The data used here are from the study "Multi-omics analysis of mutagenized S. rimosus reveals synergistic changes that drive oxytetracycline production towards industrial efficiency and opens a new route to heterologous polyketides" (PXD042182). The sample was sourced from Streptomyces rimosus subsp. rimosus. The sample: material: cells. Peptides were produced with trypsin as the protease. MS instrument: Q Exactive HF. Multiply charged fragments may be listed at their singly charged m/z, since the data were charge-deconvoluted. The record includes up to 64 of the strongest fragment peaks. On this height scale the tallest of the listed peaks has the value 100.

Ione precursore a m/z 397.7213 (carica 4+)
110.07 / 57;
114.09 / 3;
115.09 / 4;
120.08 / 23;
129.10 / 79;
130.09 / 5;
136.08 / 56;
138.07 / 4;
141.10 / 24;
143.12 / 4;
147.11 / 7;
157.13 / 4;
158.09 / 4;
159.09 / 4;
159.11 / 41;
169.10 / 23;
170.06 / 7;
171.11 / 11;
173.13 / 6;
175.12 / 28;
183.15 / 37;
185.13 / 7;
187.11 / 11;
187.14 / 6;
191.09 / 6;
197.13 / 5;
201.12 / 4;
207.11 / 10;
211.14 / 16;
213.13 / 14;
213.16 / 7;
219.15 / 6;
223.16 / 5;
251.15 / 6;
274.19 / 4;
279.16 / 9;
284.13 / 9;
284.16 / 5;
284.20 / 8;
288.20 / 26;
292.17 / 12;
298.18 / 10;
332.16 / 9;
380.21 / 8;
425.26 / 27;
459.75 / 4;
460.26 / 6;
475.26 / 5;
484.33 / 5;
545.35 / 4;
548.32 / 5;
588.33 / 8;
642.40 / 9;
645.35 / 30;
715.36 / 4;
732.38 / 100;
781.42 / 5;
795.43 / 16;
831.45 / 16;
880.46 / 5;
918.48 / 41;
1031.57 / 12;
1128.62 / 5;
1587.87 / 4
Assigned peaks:
110.07	imm H
136.08	imm Y
141.10	a2
158.09	y1-NH3
159.11	SV-CO internal
169.10	b2
173.13	LS-CO internal
175.12	y1
183.15	PL-CO internal
187.11	SV internal
201.12	LS internal
211.14	PL internal
213.13	y3²⁺
223.16	HI-CO internal
251.15	HI internal
279.16	b5²⁺
288.20	y2
292.17	YK internal
298.18	PLS internal
332.16	b3
425.26	y3
459.75	y8²⁺
460.26	b4
588.33	y4
645.35	y5
732.38	y6
831.45	y7
918.48	y8
1031.57	y9
1128.62	y10
1587.87	p
Match: PAYKPLSVSGYHIR - high, 99%
Modified residues: none
Monoisotopic mass: 1586.8569 Da
Bond coverage: 12 of 13
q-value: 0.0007
Taxon: Streptomyces rimosus
Neutral mass: 1586.856 Da